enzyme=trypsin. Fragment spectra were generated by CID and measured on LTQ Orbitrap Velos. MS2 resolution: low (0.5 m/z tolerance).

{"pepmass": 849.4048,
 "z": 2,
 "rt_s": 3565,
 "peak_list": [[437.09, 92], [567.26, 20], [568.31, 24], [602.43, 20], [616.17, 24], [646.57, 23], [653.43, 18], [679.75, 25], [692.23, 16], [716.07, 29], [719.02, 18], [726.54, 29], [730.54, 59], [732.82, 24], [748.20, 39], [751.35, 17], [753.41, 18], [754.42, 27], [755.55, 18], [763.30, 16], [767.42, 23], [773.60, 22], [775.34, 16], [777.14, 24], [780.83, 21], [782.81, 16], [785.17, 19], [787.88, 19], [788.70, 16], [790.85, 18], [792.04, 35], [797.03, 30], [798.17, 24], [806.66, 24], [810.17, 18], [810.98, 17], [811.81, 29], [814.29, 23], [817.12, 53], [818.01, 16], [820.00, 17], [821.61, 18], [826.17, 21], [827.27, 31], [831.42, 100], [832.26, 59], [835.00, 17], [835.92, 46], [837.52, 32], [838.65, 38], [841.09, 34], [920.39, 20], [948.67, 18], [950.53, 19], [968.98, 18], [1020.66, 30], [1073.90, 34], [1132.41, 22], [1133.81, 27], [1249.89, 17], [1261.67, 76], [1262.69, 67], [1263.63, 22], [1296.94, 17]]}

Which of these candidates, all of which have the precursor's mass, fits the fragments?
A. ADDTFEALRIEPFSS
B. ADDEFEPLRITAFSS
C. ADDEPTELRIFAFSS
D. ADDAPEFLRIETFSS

ADDTFEALRIEPFSS, listed as A. b and y ions matched to peaks: 10 for A, 5 for B, 5 for C and 4 for D.

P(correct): 98%
Ion assignments: y7+ 835.92, y6+ or b6+ 679.75, y14++ 814.29, y8+ 948.67